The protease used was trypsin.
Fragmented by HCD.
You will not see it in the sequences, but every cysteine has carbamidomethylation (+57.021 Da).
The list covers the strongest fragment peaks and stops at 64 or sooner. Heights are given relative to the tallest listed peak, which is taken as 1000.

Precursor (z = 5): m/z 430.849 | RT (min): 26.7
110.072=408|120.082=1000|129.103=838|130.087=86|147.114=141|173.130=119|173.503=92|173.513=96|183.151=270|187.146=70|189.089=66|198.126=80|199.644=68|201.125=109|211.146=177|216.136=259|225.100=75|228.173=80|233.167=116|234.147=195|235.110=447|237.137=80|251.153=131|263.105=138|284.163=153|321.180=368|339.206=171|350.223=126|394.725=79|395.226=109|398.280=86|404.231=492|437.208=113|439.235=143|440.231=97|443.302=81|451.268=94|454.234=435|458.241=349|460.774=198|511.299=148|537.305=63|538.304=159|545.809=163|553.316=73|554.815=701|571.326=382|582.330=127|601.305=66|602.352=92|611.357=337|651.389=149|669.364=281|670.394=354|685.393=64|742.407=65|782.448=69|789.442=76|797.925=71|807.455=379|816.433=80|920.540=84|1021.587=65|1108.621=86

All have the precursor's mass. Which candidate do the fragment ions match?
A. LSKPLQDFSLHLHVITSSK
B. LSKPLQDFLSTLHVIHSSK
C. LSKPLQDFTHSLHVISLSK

Best fit: B

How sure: 0.99
Identified fragments:
imm H: 110.072
imm F: 120.082
y1-H2O+: 129.103
y1-NH3+: 130.087
y1+: 147.114
a2+: 173.130
internal-PL-CO: 183.151
internal-ST: 189.089
b2+: 201.125
internal-PL: 211.146
y2-H2O+: 216.136
internal-HS: 225.100
y2+: 234.147
internal-DF-CO: 235.110
internal-HV: 237.137
internal-LH: 251.153
internal-DF: 263.105
y3+: 321.180
internal-PLQ: 339.206
internal-LHV: 350.223
y7-H2O++: 395.226
y7++: 404.231
internal-STLH: 439.235
y4-H2O+: 440.231
internal-TLHV: 451.268
internal-PLQD: 454.234
y4+: 458.241
y8++: 460.774
y9++: 511.299
y10-H2O++: 545.809
y5-H2O+: 553.316
y10++: 554.815
y5+: 571.326
internal-PLQDF: 601.305
y11-H2O++: 602.352
y11++: 611.357
y6+: 670.394
y13++: 742.407
b7+: 782.448
y7-H2O+: 789.442
y14-NH3++: 797.925
y7+: 807.455
y8+: 920.540
y9+: 1021.587
y10+: 1108.621